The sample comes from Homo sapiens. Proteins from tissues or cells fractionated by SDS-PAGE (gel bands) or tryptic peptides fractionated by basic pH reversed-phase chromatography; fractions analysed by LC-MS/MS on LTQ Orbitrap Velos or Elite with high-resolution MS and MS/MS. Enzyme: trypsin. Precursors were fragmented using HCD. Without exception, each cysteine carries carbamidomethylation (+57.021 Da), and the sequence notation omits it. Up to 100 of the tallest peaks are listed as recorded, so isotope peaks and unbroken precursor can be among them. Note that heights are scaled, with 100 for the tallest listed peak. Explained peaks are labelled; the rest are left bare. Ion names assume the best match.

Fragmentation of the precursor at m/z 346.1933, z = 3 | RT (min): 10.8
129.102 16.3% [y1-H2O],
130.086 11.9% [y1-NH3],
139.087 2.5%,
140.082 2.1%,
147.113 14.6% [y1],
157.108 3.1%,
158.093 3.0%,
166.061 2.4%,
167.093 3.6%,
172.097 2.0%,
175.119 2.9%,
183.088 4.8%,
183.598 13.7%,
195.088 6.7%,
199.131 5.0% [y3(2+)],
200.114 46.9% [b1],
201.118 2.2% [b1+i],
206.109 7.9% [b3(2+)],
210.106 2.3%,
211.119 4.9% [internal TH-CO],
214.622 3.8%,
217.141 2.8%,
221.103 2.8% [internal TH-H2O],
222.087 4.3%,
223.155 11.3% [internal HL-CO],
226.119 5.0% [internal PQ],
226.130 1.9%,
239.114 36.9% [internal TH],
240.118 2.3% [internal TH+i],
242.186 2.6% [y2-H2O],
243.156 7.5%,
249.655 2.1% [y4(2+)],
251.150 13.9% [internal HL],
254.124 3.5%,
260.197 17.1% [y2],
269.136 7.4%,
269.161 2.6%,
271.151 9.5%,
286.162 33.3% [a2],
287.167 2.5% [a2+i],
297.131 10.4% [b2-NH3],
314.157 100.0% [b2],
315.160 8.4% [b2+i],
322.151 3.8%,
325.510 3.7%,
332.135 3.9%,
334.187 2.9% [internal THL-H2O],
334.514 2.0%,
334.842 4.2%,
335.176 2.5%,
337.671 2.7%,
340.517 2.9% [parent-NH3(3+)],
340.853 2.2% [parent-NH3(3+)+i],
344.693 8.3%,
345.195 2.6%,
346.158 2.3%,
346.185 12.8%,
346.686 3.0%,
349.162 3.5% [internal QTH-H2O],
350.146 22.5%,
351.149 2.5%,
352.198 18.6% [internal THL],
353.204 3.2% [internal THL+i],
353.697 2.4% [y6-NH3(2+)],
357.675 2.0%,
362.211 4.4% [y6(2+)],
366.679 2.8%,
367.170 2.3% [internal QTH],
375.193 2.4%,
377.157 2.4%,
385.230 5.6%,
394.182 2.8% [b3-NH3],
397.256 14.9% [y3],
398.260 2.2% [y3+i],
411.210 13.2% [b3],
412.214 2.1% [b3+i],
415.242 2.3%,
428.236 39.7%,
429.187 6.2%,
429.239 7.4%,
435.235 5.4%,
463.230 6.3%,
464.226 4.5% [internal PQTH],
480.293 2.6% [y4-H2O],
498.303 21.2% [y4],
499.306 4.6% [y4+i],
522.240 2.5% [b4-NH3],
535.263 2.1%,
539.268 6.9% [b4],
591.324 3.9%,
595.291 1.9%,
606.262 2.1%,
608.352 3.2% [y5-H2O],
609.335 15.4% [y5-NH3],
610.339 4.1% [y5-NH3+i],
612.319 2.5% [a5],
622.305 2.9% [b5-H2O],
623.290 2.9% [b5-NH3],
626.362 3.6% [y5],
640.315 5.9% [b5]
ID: (carb)-RNPQTHLK, probability 99%
Mass error: +0.7 ppm
Backbone bonds with an ion: 7 of 7
Organism: Homo sapiens
Order not fixed by the main ion series: none